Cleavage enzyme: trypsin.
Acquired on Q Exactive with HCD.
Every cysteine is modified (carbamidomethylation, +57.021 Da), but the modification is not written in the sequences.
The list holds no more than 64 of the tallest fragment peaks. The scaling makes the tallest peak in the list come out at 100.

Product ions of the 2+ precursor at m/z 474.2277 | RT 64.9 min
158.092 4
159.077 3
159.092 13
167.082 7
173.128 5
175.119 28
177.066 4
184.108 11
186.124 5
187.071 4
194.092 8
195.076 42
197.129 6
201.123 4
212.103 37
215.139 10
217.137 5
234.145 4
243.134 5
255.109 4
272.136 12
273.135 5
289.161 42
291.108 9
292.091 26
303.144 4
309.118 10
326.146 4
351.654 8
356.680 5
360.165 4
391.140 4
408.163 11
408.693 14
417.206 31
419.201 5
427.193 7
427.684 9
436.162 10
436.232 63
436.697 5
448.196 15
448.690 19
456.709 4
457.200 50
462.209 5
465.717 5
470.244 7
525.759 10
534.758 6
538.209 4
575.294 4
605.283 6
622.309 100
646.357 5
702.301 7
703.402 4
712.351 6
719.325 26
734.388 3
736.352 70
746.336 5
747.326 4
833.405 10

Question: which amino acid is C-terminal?
Arginine, i.e. R.

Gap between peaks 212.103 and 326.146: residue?
The spacing comes out at 114.043. That corresponds to asparagine (N), residue mass 114.043.

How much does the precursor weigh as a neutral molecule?
946.441 Da, i.e. (m/z − 1.00728) × 2.

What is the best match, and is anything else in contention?
NPNWFNR
Chance of being right: 99%

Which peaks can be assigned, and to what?
y1-NH3: 158.092
Imm-W: 159.092
y1: 175.119
a2: 184.108
b2-H2O: 194.092
b2-NH3: 195.076
b2: 212.103
y2-NH3: 272.136
y2: 289.161
y4-NH3^2: 303.144
b3-NH3: 309.118
b3: 326.146
y5-NH3^2: 360.165
y6-NH3^2: 408.693
y6^2: 417.206
y3-NH3: 419.201
y3: 436.232
internal NWF: 448.196
precursor-NH3^2: 465.717
y4-NH3: 605.283
y4: 622.309
y5-NH3: 719.325
y5: 736.352
y6: 833.405

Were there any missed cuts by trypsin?
Zero missed sites.

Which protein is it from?
Transketolase (tkt, O67642), residues 81 to 87.

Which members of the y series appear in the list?
y1, y2, y3, y4, y5 and y6.